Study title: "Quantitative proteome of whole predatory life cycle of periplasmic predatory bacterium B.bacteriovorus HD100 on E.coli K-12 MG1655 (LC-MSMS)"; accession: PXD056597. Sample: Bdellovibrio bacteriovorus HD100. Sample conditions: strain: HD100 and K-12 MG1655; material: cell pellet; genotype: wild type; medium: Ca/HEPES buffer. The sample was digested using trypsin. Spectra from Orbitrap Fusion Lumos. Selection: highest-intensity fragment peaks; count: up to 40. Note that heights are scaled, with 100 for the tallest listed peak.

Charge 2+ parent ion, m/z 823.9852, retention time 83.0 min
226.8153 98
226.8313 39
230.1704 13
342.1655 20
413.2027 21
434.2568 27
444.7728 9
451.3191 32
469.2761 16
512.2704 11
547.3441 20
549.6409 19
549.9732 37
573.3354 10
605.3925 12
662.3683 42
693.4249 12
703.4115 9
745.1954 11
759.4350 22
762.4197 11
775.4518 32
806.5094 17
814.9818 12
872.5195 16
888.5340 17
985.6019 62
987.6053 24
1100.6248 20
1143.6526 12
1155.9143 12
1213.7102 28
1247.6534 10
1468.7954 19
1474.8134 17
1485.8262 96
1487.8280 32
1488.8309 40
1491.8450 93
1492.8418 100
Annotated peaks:
* 434.2568 = b1
* 469.2761 = y4-NH3
* 547.3441 = b2
* 573.3354 = y5
* 662.3683 = b3
* 759.4350 = y7
* 775.4518 = b4
* 814.9818 = parent-H2O++
* 872.5195 = y8
* 888.5340 = b5
* 985.6019 = y9
* 987.6053 = b6
* 1100.6248 = y10
* 1143.6526 = b8-H2O
* 1213.7102 = y11
What it could be:
- (+304.21)-EIDLIVSSPLTR (confidence 90%)
- (+304.21)-ELDLIVSSPLTR (confidence 5%)
Molecular formula: C67[13C]7H128N16[15N]2O23; Calculated mass: 1645.9575 Da; Mass error: -1.0 ppm; Explained intensity: 31%; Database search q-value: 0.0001; From protein: Phosphohistidine phosphatase (sixA, Q6MP54); Residues: 50-61